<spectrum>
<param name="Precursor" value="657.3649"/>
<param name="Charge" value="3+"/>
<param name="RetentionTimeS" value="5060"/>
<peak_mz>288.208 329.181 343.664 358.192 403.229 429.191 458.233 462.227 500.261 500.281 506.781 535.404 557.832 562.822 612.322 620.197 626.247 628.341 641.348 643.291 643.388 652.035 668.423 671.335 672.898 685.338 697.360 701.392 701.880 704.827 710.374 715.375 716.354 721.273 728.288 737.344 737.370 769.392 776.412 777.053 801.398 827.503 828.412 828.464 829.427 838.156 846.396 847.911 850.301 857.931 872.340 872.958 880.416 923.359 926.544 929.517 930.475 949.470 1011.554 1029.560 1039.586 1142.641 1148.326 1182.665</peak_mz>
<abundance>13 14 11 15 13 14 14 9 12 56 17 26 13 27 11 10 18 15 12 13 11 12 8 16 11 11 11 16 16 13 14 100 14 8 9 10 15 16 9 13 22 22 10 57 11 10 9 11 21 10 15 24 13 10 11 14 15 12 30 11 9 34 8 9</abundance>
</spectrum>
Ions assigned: 288.21 (y2 +LR) | 403.23 (y3 +D) | 500.28 (y4 +P) | 628.34 (y5 +Q) | 715.38 (y6 +S) | 358.19 (y6++) | 828.46 (y7 +L) | 643.39 (b6) | 827.50 (b8 +LA) | 1029.56 (b10 +DS) | 1142.64 (b11 +L) | 697.36 (y6-H2O) | 1011.55 (b10-H2O) | 562.82 (b11-H2O++) | 329.18 (internal LSQ)
Best candidate: KSLLNSLADSLLSQPDLR
P(correct): 90%
Formula: C85H148N24O29
Monoisotopic mass: 1969.0844 Da
Error: -5.8 ppm
Explained intensity: 40%
Neutral mass: 1969.073 Da

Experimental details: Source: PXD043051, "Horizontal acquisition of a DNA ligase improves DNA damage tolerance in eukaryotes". The material is from Adineta vaga. Sample details: material: whole animal soluble protein extract. Digestion protease: trypsin. For these measurements the instrument was timsTOF Pro.